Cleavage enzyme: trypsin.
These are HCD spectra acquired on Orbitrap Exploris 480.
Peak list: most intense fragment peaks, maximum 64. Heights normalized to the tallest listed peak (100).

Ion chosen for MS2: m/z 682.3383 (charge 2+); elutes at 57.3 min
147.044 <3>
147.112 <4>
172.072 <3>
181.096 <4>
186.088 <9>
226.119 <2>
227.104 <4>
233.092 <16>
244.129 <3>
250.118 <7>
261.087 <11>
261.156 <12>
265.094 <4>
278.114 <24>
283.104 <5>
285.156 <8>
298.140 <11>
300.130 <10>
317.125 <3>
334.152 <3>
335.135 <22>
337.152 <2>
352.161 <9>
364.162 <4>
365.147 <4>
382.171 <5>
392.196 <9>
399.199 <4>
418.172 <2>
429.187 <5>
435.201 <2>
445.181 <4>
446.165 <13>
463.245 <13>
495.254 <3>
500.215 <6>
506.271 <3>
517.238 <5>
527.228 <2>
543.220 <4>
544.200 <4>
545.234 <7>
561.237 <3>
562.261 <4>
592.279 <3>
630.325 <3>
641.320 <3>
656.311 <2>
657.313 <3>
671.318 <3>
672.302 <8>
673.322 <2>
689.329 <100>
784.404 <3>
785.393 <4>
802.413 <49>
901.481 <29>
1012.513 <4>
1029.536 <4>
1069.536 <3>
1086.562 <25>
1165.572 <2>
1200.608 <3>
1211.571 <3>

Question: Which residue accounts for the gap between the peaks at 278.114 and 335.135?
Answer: It works out to 57.021, which fits glycine (G) (residue mass 57.021).

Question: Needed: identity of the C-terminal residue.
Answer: That is lysine (K).

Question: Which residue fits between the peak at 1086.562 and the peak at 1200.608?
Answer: They sit 114.046 apart, and that matches asparagine (N) (residue mass 114.043).

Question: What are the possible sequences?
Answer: YNGQVLPEAMNK, firm

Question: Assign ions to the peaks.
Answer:
m/z 147.112: y1
m/z 172.072: int. NG
m/z 186.088: int. GQ
m/z 227.104: int. PE
m/z 244.129: y2-NH3
m/z 250.118: a2
m/z 261.087: b2-NH3
m/z 261.156: y2
m/z 278.114: b2
m/z 285.156: int. GQV
m/z 298.140: int. PEA
m/z 300.130: int. NGQ
m/z 317.125: b3-H2O
m/z 335.135: b3
m/z 392.196: y3
m/z 399.199: int. NGQV
m/z 445.181: b4-H2O
m/z 446.165: b4-NH3
m/z 506.271: y9-H2O^2
m/z 543.220: int. PEAMN
m/z 545.234: b5-NH3
m/z 562.261: b5
m/z 592.279: y5
m/z 671.318: y6-H2O
m/z 672.302: y6-NH3
m/z 689.329: y6
m/z 784.404: y7-H2O
m/z 785.393: y7-NH3
m/z 802.413: y7
m/z 901.481: y8
m/z 1012.513: y9-NH3
m/z 1029.536: y9
m/z 1069.536: y10-NH3
m/z 1086.562: y10
m/z 1200.608: y11

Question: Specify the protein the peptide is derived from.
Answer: Vitellogenin (RvY_01073-1, A0A1D1UL42, Ramazzottius varieornatus), residues 1652 to 1663.

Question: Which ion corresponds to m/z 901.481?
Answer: mz=901.481; ion=y8; description=the last 8 residues (VLPEAMNK), charge 1+

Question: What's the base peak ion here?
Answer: m/z 689.329 is assigned as y6, that is, the last 6 residues (PEAMNK), charge 1+.